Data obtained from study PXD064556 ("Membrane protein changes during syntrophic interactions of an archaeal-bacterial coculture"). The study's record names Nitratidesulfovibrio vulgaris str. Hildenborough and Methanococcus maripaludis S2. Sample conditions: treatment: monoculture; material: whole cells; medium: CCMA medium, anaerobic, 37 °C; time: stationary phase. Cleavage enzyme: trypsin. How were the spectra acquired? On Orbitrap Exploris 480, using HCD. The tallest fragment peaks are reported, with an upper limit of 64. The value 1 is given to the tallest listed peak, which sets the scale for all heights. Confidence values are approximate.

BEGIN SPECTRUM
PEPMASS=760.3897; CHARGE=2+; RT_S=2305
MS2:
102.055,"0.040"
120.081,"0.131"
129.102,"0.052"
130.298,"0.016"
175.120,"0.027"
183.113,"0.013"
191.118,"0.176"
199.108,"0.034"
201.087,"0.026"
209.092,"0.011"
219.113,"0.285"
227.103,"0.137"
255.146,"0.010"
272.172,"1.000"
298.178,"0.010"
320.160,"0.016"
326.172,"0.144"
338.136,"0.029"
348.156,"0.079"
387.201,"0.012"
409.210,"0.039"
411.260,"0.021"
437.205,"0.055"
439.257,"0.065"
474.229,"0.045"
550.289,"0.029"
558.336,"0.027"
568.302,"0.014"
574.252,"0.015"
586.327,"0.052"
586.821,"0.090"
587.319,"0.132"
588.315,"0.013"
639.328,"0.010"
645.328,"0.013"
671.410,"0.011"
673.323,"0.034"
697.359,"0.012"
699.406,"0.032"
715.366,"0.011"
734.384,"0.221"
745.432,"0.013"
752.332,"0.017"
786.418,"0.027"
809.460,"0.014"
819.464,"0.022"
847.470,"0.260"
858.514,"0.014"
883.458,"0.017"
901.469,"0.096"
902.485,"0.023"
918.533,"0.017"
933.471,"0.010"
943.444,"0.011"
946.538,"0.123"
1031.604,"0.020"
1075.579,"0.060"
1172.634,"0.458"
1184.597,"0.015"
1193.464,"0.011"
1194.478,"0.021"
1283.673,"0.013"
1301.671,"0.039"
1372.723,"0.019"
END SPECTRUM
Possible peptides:
- FAEPEVLFLSDPR (confidence 90%)
Mods: none
Calculated mass: 1518.7718 Da
Precursor mass error: -4.6 ppm
Matched intensity: 84%
Measured neutral mass: 1518.765 Da
Order not shown by the fragments: none
Fragment assignments:
102.055: imm E
120.081: imm F
175.120: y1+
191.118: a2+
199.108: EP-CO internal
201.087: AE internal
209.092: EP-H2O internal
219.113: b2+
227.103: EP internal
255.146: y2-NH3+
272.172: y2+
320.160: a3+
326.172: PEV internal
348.156: b3+
387.201: y3+
439.257: PEVL internal
474.229: y4+
574.252: b5+
586.327: PEVLF internal
586.821: y10++
587.319: y5+
645.328: a6+
673.323: b6+
699.406: PEVLFL internal
734.384: y6+
847.470: y7+
933.471: b8+
946.538: y8+
1075.579: y9+
1172.634: y10+
1283.673: y11-H2O+
1301.671: y11+
1372.723: y12+